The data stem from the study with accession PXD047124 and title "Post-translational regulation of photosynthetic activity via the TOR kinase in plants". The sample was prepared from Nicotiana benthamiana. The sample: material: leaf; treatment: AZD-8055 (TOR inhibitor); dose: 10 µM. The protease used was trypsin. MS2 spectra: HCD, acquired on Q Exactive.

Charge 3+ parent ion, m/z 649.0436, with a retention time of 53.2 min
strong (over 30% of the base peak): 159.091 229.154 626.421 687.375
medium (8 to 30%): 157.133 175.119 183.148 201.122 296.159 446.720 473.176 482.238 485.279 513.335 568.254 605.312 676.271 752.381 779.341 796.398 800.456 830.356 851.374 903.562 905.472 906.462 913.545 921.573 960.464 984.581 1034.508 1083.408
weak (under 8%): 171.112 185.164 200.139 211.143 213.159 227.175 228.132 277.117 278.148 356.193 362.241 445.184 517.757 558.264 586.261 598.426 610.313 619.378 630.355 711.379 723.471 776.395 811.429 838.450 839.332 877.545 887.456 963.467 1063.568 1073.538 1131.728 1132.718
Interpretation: KASLLLPPTPILGGGDWPL
Est. probability: 90%
Other contenders: n/a
Modifications: none
Monoisotopic mass: 1944.1084 Da
Intensity explained: 40%
Bond coverage: 6 of 18
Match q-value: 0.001
Measured neutral mass: 1944.109 Da
Peptide ends: one end was not made by the enzyme
Stretches of unproven order: K1-A2, S3-L5, P8-T9, P10-W17, P18-L19
Fragment assignments:
159.091  W immonium
200.139  b2
211.143  y2-H2O
228.132  int LGG
229.154  y2
278.148  int PPT-H2O
296.159  int PPT
362.241  b7^2+
513.335  b5
598.426  a6
619.378  int PPTPIL
626.421  b6
723.471  b7
796.398  y8-H2O
903.562  b9-H2O
921.573  b9